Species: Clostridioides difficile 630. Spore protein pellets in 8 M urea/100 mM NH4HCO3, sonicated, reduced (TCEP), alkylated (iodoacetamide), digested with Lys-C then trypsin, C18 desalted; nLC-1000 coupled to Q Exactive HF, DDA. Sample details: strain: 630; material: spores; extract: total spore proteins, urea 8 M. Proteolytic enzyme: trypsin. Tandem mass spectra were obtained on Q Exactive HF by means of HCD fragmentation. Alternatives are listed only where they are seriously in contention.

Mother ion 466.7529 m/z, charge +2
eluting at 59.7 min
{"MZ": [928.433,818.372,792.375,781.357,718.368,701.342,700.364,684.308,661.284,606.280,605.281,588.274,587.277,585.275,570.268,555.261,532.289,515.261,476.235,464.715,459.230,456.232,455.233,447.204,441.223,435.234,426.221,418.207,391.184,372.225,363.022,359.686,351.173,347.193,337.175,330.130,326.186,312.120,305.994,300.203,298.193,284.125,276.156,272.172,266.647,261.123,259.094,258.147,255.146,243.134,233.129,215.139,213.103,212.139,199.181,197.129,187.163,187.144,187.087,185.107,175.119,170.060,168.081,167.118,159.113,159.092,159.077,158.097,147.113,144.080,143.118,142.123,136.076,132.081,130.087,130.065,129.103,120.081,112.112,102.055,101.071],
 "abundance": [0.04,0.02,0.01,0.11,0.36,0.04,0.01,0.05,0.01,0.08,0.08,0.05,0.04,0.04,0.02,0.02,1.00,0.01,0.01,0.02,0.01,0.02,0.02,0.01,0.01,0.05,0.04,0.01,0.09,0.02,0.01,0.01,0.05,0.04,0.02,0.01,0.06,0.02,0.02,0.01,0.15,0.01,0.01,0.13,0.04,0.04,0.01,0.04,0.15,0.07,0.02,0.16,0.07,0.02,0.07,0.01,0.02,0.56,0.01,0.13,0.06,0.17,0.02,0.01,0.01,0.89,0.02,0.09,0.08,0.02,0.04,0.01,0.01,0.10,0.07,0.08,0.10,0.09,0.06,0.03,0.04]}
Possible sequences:
- TLWPYPR: confident, 98%
PTMs: none
Monoisotopic mass: 931.4916 Da
Intensity explained: 58%
Backbone bonds with an ion: 5 of 6
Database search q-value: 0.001
Organism: Clostridioides difficile
Neutral mass: 931.491 Da
Residues the ladder does not order: T1-L2
Interpreted peaks:
ion	m/z
y4	532.289
imm W	159.092
a2	187.144
y5	718.368
b2	215.139
y2-NH3	255.146
y2	272.172
y1	175.119
y3	435.234
y5-NH3^2+	351.173
y4^2+	266.647
internal PY	261.123
y5-NH3	701.342
internal PY-CO	233.129
imm Y	136.076
b2-H2O	197.129
internal WPY	447.204
y5^2+	359.686
y4-NH3	515.261
y3-NH3	418.207